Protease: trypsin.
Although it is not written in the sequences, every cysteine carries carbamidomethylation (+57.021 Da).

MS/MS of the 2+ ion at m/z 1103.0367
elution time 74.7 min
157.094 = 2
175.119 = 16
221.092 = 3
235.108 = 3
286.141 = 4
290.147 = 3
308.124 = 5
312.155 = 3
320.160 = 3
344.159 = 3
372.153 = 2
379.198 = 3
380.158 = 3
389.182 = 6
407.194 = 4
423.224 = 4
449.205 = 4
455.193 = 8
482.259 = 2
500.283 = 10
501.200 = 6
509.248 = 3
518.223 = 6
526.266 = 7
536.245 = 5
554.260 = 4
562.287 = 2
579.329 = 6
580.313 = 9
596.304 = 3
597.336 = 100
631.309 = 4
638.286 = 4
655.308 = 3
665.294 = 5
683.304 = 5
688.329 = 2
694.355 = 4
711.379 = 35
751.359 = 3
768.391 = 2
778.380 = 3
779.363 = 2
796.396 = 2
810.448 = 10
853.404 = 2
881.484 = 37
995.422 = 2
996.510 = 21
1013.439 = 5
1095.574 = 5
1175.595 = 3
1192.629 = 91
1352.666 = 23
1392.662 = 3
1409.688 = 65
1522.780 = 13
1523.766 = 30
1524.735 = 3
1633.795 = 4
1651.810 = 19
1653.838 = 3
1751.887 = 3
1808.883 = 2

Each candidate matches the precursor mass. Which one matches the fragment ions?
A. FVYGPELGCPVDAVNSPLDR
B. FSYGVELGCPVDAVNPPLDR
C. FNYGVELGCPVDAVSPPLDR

B, FSYGVELGCPVDAVNPPLDR. b and y ions matched to peaks: 3 for A, 20 for B and 4 for C.

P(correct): 99%
Explained peaks: {"y1": 175.119, "y2": 290.147, "y4": 500.283, "y5": 597.336, "y6": 711.379, "y7": 810.448, "y8": 881.484, "y9": 996.510, "y10": 1095.574, "y11": 1192.629, "y12": 1352.666, "y13": 1409.688, "y14": 1522.780, "y15": 1651.810, "b2": 235.108, "b4": 455.193, "b5": 554.260, "b6": 683.304, "b8": 853.404, "b9": 1013.439, "y5-H2O": 579.329, "y5-NH3": 580.313, "y6-NH3": 694.355, "y13-NH3": 1392.662, "y15-H2O": 1633.795, "b3-H2O": 380.158, "b5-H2O": 536.245, "b6-H2O": 665.294, "b7-H2O": 778.380, "b9-H2O": 995.422, "a5": 526.266, "a6": 655.308, "int YG": 221.092, "int GVE": 286.141, "int SYG": 308.124, "int PVD": 312.155, "int YGV": 320.160, "int SYGV": 407.194, "int PPLD": 423.224, "int YGVE": 449.205, "int PVDAV": 482.259, "int PVDAVN": 596.304}